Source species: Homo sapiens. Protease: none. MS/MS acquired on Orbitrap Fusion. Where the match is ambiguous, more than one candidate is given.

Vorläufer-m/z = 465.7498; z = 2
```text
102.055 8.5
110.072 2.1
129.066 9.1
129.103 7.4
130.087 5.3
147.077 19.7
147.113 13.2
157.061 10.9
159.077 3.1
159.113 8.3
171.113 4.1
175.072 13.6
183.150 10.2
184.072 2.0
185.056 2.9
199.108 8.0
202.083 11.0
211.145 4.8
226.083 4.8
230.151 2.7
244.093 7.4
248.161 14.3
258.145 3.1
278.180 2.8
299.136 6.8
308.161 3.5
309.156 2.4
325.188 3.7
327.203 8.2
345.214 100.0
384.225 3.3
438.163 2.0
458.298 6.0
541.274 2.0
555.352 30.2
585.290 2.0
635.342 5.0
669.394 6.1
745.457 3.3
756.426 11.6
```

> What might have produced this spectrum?
1. SSSNPIPTK	0.99

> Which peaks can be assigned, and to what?
y1-H2O+ = 129.103, y1-NH3+ = 130.087, a2+ = 147.077, y1+ = 147.113, b2-H2O+ = 157.061, int PT-CO = 171.113, b2+ = 175.072, int PI-CO = 183.150, int SN-H2O = 184.072, int PT = 199.108, int SN = 202.083, int PI = 211.145, y2-H2O+ = 230.151, b3-H2O+ = 244.093, y2+ = 248.161, y5++ = 278.180, int SNP = 299.136, int NPI = 325.188, y3-H2O+ = 327.203, y3+ = 345.214, y4+ = 458.298, y5+ = 555.352, y6+ = 669.394, y7+ = 756.426

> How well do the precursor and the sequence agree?
That is an error of +3.5 ppm, since the calculated m/z is 465.7482.